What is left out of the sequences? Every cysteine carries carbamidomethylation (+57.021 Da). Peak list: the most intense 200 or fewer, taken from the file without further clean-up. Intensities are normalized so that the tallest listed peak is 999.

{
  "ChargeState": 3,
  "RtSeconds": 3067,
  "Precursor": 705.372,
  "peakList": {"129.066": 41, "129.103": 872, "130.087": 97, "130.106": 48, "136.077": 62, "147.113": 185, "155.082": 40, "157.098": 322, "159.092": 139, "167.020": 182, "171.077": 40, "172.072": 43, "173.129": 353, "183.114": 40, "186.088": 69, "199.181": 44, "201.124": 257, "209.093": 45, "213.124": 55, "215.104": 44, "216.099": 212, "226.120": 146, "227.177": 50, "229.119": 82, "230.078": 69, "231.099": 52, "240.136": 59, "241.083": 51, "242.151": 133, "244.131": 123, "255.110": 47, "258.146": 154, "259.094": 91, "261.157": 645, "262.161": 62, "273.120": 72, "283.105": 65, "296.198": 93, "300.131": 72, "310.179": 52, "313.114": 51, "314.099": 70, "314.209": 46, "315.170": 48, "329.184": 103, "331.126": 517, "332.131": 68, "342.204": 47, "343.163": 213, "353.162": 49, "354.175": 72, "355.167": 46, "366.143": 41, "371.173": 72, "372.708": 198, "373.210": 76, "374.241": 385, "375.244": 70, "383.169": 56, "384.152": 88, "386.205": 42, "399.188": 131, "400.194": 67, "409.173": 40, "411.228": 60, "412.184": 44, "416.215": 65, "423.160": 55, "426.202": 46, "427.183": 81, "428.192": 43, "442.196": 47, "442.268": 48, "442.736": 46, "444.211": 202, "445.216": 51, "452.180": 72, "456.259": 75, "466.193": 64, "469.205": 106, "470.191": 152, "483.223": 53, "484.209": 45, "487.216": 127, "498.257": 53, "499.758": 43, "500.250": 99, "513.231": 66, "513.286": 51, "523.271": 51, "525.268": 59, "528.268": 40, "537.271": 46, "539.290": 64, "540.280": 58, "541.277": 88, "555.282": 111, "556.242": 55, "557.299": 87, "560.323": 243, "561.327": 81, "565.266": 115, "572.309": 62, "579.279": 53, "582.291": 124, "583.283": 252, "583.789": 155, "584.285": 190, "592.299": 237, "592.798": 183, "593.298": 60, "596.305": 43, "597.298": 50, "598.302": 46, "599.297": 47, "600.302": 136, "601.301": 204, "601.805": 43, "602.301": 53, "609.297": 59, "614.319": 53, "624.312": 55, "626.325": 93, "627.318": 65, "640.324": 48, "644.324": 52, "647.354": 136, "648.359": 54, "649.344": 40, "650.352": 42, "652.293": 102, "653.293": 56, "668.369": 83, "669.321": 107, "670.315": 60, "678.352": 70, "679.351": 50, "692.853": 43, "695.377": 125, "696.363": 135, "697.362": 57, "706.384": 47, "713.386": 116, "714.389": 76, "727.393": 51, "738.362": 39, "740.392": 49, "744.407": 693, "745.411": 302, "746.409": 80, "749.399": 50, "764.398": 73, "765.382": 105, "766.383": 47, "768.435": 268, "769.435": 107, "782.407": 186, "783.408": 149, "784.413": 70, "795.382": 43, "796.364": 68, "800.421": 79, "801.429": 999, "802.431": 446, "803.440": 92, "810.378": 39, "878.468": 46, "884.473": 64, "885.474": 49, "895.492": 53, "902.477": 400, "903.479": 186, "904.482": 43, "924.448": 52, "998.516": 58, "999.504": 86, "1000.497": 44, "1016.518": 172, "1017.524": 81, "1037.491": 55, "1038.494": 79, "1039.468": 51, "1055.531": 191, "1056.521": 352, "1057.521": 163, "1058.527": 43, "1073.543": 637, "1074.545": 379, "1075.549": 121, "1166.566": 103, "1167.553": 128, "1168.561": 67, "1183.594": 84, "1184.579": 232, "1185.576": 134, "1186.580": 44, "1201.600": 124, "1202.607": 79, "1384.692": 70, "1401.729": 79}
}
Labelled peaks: 147.113 -> y1, 261.157 -> y2, 374.241 -> y3, 560.323 -> y4, 647.354 -> y5, 744.407 -> y6, 372.708 -> y6++, 801.429 -> y7, 902.477 -> y8, 1016.518 -> y9, 1073.543 -> y10, 537.271 -> y10++, 1201.600 -> y11, 601.301 -> y11++, 1401.729 -> y13, 157.098 -> b2, 258.146 -> b3, 487.216 -> b5, 600.302 -> b6, 713.386 -> b7, 800.421 -> b8, 130.087 -> y1-NH3, 244.131 -> y2-NH3, 884.473 -> y8-H2O, 442.736 -> y8-H2O++, 998.516 -> y9-H2O, 499.758 -> y9-H2O++, 500.250 -> y9-NH3++, 1055.531 -> y10-H2O, 1056.521 -> y10-NH3, 528.268 -> y10-H2O++, 1183.594 -> y11-H2O, 1184.579 -> y11-NH3, 592.299 -> y11-H2O++, 1384.692 -> y13-NH3, 692.853 -> y13-NH3++, 749.399 -> y14-NH3++, 240.136 -> b3-H2O, 354.175 -> b4-H2O, 355.167 -> b4-NH3, 469.205 -> b5-H2O, 470.191 -> b5-NH3, 582.291 -> b6-H2O, 695.377 -> b7-H2O, 696.363 -> b7-NH3, 782.407 -> b8-H2O, 895.492 -> b9-H2O, 129.103 -> a2, 572.309 -> a6, 155.082 -> GP internal, 172.072 -> GN internal, 173.129 -> VT-CO internal, 183.114 -> VT-H2O internal, 186.088 -> QG internal, 199.181 -> LL-CO internal, 201.124 -> VT internal, 216.099 -> TN internal, 227.177 -> LL internal, 229.119 -> DL internal, 230.078 -> ND internal, 242.151 -> IQ internal, 255.110 -> GNT-H2O internal, 273.120 -> GNT internal, 296.198 -> LLS-H2O internal, 300.131 -> QGN internal, 313.114 -> TND-H2O internal, 314.209 -> LLS internal, 315.170 -> VTN internal, 329.184 -> SIQ internal, 331.126 -> TND internal, 342.204 -> DLL internal, 343.163 -> NDL internal, 353.162 -> PSW-H2O internal, 371.173 -> PSW internal, 386.205 -> SIQG internal, 428.192 -> GPSW internal, 442.268 -> LSIQ internal, 444.211 -> TNDL internal, 598.302 -> PSWIN internal, 159.092 -> immonium W, 130.106 -> a2 13C, 262.161 -> y2 13C, 332.131 -> TND internal 13C, 373.210 -> y6++ 13C, 375.244 -> y3 13C, 445.216 -> TNDL internal 13C, 561.327 -> y4 13C, 592.798 -> y11-H2O++ 13C, 593.298 -> y11-H2O++ 13C2, 601.805 -> y11++ 13C, 602.301 -> y11++ 13C2, 648.359 -> y5 13C, 697.362 -> b7-NH3 13C, 714.389 -> b7 13C, 745.411 -> y6 13C, 746.409 -> y6 13C2, 783.408 -> b8-H2O 13C, 784.413 -> b8-H2O 13C2, 802.431 -> y7 13C, 803.440 -> y7 13C2, 885.474 -> y8-H2O 13C, 903.479 -> y8 13C, 904.482 -> y8 13C2, 1017.524 -> y9 13C, 1057.521 -> y10-NH3 13C, 1058.527 -> y10-NH3 13C2, 1074.545 -> y10 13C, 1075.549 -> y10 13C2, 1185.576 -> y11-NH3 13C, 1186.580 -> y11-NH3 13C2, 1202.607 -> y11 13C
Sequence: GVTNDLLSIQGNTGPSWINK (confident, 99%)
PTMs: none
Chemical formula: C92H148N26O31
Bonds covered: 17 of 19
Measured neutral mass: 2113.094 Da
Residues the ladder does not order: G1-V2, N4-D5

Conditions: Material from Homo sapiens was analysed. Digest: trypsin. The peptide ions were fragmented by HCD.